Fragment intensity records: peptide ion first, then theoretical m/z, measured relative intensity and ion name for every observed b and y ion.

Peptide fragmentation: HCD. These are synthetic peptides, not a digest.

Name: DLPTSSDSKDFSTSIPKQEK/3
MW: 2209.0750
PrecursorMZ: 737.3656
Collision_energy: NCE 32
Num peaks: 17
147.113 16 y(1)
229.118 17 b(2)
315.184 9 y(5)++
404.214 7 y(3)
629.362 100 y(5)
742.446 11 y(6)
747.894 8 y(13)++
805.407 6 y(14)++
829.478 13 y(7)
848.923 10 y(15)++
892.439 43 y(16)++
930.525 13 y(8)
942.963 37 y(17)++
991.489 59 y(18)++
1017.557 13 y(9)
1164.626 6 y(10)
1279.653 6 y(11)

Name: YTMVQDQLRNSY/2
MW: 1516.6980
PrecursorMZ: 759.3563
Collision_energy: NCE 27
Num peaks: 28
182.081 3 y(1)
265.118 32 b(2)
269.113 6 y(2)
383.156 3 y(3)
396.159 21 b(3)
495.227 12 b(4)
512.246 4 y(8)++
539.257 27 y(4)
561.781 4 y(9)++
568.282 1 b(9)++
623.286 3 b(5)
625.303 2 b(10)++
627.301 5 y(10)++
652.341 15 y(5)
668.819 7 b(11)++
677.825 3 y(11)++
738.313 3 b(6)
780.400 25 y(6)
866.371 2 b(7)
895.427 53 y(7)
979.455 3 b(8)
1023.485 100 y(8)
1122.554 54 y(9)
1135.556 10 b(9)
1249.599 3 b(10)
1253.594 41 y(10)
1336.631 2 b(11)
1354.642 9 y(11)

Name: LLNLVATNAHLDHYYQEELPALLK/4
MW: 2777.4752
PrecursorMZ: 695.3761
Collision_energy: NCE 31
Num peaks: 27
147.113 33 y(1)
187.144 10 y(3)++
227.175 100 b(2)
260.197 23 y(2)
341.218 76 b(3)
454.302 9 b(4)
520.803 9 y(9)++
541.371 48 y(5)
654.455 13 y(6)
719.032 18 y(18)+++
742.711 39 y(19)+++
775.734 57 y(20)+++
783.497 15 y(7)
809.909 9 y(13)++
813.429 34 y(21)+++
840.436 12 b(22)+++
851.443 35 y(22)+++
866.451 19 y(14)++
912.540 21 y(8)
934.981 22 y(15)++
970.499 21 y(16)++
1027.521 20 y(17)++
1040.599 21 y(9)
1078.045 24 y(18)++
1113.563 65 y(19)++
1163.097 43 y(20)++
1203.662 20 y(10)

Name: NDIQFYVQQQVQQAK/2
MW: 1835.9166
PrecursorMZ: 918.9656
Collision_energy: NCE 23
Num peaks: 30
147.113 17 y(1)
218.150 30 y(2)
230.077 43 b(2)
343.161 86 b(3)
346.208 38 y(3)
471.220 53 b(4)
474.267 60 y(4)
573.336 28 y(5)
610.325 2 y(10)++
618.288 61 b(5)
683.859 6 y(11)++
701.394 34 y(6)
747.889 37 y(12)++
781.352 43 b(6)
804.431 19 y(13)++
829.453 48 y(7)
861.944 1 y(14)++
880.420 39 b(7)
957.511 100 y(8)
1008.479 13 b(8)
1056.580 81 y(9)
1136.537 13 b(9)
1219.643 88 y(10)
1264.596 10 b(10)
1363.664 17 b(11)
1366.711 68 y(11)
1491.723 5 b(12)
1494.770 30 y(12)
1619.781 6 b(13)
1690.818 5 b(14)

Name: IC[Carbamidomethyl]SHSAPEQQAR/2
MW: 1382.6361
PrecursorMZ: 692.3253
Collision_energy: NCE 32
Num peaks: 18
175.119 10 y(1)
246.156 4 y(2)
274.122 19 b(2)
361.154 4 b(3)
374.215 4 y(3)
498.213 16 b(4)
502.273 9 y(4)
512.252 41 y(9)++
555.768 26 y(10)++
585.245 19 b(5)
635.783 48 y(11)++
656.282 18 b(6)
728.369 97 y(6)
799.406 61 y(7)
886.438 100 y(8)
1023.497 18 y(9)
1110.529 51 y(10)
1270.559 3 y(11)

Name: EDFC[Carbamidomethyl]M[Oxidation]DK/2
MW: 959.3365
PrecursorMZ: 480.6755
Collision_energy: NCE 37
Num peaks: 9
147.113 63 y(1)
245.077 20 b(2)
262.140 45 y(2)
358.641 6 y(5)++
409.175 72 y(3)
552.176 7 b(4)
569.206 100 y(4)
716.274 12 y(5)
831.301 5 y(6)

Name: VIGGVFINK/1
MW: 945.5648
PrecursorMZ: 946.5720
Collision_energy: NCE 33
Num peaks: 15
147.113 10 y(1)
213.160 22 b(2)
261.156 100 y(2)
270.181 6 b(3)
327.203 65 b(4)
374.240 47 y(3)
426.271 42 b(5)
521.308 66 y(4)
573.340 48 b(6)
620.377 7 y(5)
677.398 8 y(6)
686.424 7 b(7)
734.420 40 y(7)
800.466 2 b(8)
847.504 9 y(8)

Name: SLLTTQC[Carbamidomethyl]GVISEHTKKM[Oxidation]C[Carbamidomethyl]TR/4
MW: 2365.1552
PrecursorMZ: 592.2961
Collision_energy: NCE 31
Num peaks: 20
175.119 12 y(1)
201.123 100 b(2)
314.207 16 b(3)
415.255 7 b(4)
469.567 8 y(11)+++
539.268 25 y(8)++
574.941 15 y(14)+++
603.790 9 y(9)++
617.627 25 y(15)+++
647.306 40 y(10)++
651.310 25 y(16)+++
684.992 32 y(17)+++
703.848 58 y(11)++
722.687 20 y(18)+++
753.382 16 y(12)++
760.382 20 y(19)+++
781.893 61 y(13)++
861.908 79 y(14)++
925.937 21 y(15)++
976.461 15 y(16)++

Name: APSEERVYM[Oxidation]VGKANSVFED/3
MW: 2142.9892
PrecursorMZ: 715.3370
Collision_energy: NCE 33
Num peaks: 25
134.045 100 y(1)
169.097 64 b(2)
256.129 17 b(3)
263.087 45 y(2)
410.156 38 y(3)
466.727 5 b(8)++
514.214 6 b(5)
589.779 6 b(10)++
618.290 12 b(11)++
670.315 21 b(6)
682.337 19 b(12)++
717.856 21 b(13)++
769.384 26 b(7)
774.877 25 b(14)++
818.393 53 b(15)++
867.928 23 b(16)++
909.431 8 y(8)
932.447 40 b(8)
941.462 11 b(17)++
966.453 14 y(9)
988.457 40 y(17)++
1036.983 8 y(18)++
1079.483 33 b(9)
1178.551 38 b(10)
1235.573 28 b(11)

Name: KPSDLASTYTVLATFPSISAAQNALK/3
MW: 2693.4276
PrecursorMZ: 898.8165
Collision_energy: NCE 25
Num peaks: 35
147.113 4 y(1)
260.197 3 y(2)
331.234 2 y(3)
445.277 3 y(4)
532.767 2 b(10)++
541.298 4 b(5)
550.309 41 y(11)++
582.301 7 b(11)++
612.335 4 b(6)
623.843 13 y(12)++
638.843 10 b(12)++
674.361 8 b(13)++
674.367 8 y(13)++
715.410 8 y(7)
724.885 8 b(14)++
766.428 2 y(15)++
798.419 2 b(15)++
800.415 3 b(8)
802.442 20 y(8)
890.462 9 b(17)++
915.526 5 y(9)
1002.558 6 y(10)
1061.557 3 b(21)++
1064.526 7 b(10)
1099.611 100 y(11)
1125.586 2 b(22)++
1163.594 11 b(11)
1235.147 7 y(24)++
1246.679 10 y(12)
1276.678 4 b(12)
1347.715 10 b(13)
1347.727 10 y(13)
1418.764 4 y(14)
1448.763 6 b(14)
1595.832 5 b(15)

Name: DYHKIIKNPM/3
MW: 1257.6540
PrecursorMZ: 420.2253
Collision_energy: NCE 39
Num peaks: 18
150.058 20 y(1)
245.128 1 y(4)++
247.111 100 y(2)
279.098 2 b(2)
329.171 1 b(5)++
361.154 13 y(3)
416.156 36 b(3)
422.260 1 y(7)++
449.761 6 b(7)++
489.249 14 y(4)
490.789 2 y(8)++
506.782 6 b(8)++
544.251 20 b(4)
602.333 4 y(5)
657.336 15 b(5)
715.417 2 y(6)
770.420 5 b(6)
843.512 1 y(7)